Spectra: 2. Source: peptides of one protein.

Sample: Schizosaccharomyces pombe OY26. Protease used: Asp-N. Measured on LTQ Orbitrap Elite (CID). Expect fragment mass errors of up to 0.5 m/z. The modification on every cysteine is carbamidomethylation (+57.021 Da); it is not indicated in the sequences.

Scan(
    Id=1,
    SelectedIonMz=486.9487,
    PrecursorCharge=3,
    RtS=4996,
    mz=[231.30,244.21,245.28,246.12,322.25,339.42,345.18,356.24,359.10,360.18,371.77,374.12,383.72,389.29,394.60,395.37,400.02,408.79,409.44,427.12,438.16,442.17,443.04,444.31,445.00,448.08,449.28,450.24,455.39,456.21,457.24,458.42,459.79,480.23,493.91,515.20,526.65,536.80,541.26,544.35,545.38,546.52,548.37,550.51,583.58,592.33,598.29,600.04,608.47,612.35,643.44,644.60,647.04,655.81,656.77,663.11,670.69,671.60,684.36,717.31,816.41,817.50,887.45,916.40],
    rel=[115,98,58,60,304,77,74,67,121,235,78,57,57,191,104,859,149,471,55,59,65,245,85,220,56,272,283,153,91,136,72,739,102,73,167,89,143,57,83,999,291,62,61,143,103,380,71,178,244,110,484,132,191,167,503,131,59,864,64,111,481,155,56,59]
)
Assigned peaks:
- y2 +KV, 246.12
- y3 +N, 360.18
- y5 +AL, 544.35
- y6 +V, 643.44
- y6++, 322.25
- y7++ +V, 371.77
- y11++, 608.47
- b2 +DQ, 244.21
- b6, 717.31
- b6++, 359.10
- b7 +V, 816.41
- b7++, 408.79
- b8++ +V, 458.42
- b10++ +AL, 550.51
- b12++ +NK, 671.60
- b12+++, 448.08
- b10-H2O++, 541.26
- y4-H2O or b4-H2O, 455.39
- b4-NH3 or y4-NH3, 456.21
- b9++ or y9++, 493.91
- y5 isotope, 545.38
- y6 isotope, 644.60
- b7 isotope, 817.50
Best candidate: DQKTPFVVALNKV
Probability: 99%
Next best: nothing close

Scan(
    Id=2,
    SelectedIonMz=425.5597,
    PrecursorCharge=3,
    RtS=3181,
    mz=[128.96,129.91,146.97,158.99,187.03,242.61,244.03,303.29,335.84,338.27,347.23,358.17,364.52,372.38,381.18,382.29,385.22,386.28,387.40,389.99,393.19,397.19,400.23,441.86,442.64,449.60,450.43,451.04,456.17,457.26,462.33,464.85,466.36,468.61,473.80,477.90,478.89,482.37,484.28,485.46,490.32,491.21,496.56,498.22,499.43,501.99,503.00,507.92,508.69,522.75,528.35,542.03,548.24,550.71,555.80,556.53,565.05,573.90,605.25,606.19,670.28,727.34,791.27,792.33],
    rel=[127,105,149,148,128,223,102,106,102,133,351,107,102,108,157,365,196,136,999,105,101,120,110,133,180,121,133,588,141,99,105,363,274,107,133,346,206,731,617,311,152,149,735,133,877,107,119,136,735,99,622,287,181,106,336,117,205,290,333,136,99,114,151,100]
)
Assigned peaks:
- y1 +K, 146.97
- y3 +SI, 347.23
- y4 +H, 484.28
- y5 +W, 670.28
- y5++, 335.84
- y6 +G, 727.34
- b3 +DRL, 385.22
- b4 +Y, 548.24
- b5 +G, 605.25
- b5++, 303.29
- b7++ +WH, 464.85
- b8++ +S, 508.69
- b9++ +I, 565.05
- b8-H2O++, 499.43
- b9-H2O++, 555.80
- y9+++ or b6-H2O++, 387.40
- immonium W, 158.99
- b5 isotope, 606.19
Best candidate: DRLYGWHSIK
Probability: 99%
Next best: nothing close

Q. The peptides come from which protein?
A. Eukaryotic translation initiation factor 5B (SPAC56F8.03, Q10251).

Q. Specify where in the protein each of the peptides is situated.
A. DQKTPFVVALNKV (599-611), DRLYGWHSIK (612-621).

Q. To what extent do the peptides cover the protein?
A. 23 of 1079 amino acid residues (2%).